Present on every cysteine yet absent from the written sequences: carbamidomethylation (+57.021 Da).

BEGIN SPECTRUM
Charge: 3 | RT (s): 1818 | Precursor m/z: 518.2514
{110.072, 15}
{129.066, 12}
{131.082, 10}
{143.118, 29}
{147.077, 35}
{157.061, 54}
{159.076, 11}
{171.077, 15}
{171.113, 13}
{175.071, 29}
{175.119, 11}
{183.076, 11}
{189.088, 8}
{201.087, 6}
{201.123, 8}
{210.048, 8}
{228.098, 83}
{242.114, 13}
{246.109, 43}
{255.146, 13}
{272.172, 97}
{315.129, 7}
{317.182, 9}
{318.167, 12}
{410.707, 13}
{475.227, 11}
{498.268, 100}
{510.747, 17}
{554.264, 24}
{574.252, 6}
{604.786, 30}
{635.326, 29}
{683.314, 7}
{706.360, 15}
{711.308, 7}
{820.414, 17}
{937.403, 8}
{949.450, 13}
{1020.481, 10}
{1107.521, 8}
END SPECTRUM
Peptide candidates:
  SSAVTSAENAHPEPR (confidence 99%)
Chemical formula: C63H101N21O25 | Calculated mass: 1551.7277 Da | Error: +3.0 ppm | Intensity explained: 92% | Organism: Caenorhabditis elegans | Peptide ends: one end was not made by the enzyme | Residues the ladder does not order: P12-E13
Fragment annotation:
| m/z | ion |
|---|---|
| 175.119 | y1 |
| 272.172 | y2 |
| 498.268 | y4 |
| 635.326 | y5 |
| 318.167 | y5++ |
| 706.360 | y6 |
| 820.414 | y7 |
| 410.707 | y7++ |
| 949.450 | y8 |
| 475.227 | y8++ |
| 1020.481 | y9 |
| 510.747 | y9++ |
| 1107.521 | y10 |
| 554.264 | y10++ |
| 604.786 | y11++ |
| 175.071 | b2 |
| 246.109 | b3 |
| 255.146 | y2-NH3 |
| 157.061 | b2-H2O |
| 228.098 | b3-H2O |
| 147.077 | a2 |
| 131.082 | internal SA-CO |
| 143.118 | internal AV-CO |
| 159.076 | internal SA |
| 171.077 | internal TS-H2O |
| 171.113 | internal AV |
| 183.076 | internal AE-H2O |
| 189.088 | internal TS |
| 201.087 | internal AE |
| 201.123 | internal VT |
| 315.129 | internal AEN |
| 110.072 | H immonium |

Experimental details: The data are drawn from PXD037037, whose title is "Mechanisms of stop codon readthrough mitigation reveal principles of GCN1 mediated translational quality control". Species in the dataset: Caenorhabditis elegans and Homo sapiens. Protein cleavage by trypsin. Peptides were fragmented with HCD and the spectra were recorded on Q Exactive HF.